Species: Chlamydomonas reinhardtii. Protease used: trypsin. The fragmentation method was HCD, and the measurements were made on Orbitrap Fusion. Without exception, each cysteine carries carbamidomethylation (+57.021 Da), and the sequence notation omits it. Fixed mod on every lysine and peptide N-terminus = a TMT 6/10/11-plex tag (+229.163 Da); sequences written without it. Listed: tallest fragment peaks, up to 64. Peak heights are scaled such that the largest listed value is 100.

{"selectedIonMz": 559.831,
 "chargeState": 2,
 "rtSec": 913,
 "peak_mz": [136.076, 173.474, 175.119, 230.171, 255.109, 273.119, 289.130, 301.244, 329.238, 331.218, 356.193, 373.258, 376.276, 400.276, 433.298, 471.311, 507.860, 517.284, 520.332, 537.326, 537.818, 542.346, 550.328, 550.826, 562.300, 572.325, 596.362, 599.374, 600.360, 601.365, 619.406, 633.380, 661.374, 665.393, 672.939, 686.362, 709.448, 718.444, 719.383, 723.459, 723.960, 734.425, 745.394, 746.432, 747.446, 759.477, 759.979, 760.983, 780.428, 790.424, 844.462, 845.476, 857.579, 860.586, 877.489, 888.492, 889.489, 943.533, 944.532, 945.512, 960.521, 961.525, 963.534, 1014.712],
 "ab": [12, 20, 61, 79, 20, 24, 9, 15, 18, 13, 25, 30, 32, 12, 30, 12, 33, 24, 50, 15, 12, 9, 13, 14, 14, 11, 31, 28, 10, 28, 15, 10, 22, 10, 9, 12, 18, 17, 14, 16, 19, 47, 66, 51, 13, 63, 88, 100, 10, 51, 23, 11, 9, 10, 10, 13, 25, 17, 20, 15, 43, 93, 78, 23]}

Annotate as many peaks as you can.
ion	m/z
y1 +R	175.119
y7	719.383
y8 +A	790.424
b1 +V	329.238
b2 +A	400.276
b3 +A	471.311
b4 +A	542.346
b5 +G	599.374
b6 +F	746.432
b8 +PT	944.532
y3-17	356.193
a1	301.244
a6	718.444
parent-18^2+	550.826
tag ion	230.171

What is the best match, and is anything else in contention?
VAAAGFPTR (99%)

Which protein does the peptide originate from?
Myosin motor domain-containing protein (CHLRE_09g416250v5, A0A2K3DG07), residues 662 to 670.

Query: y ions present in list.
y1, y7 and y8.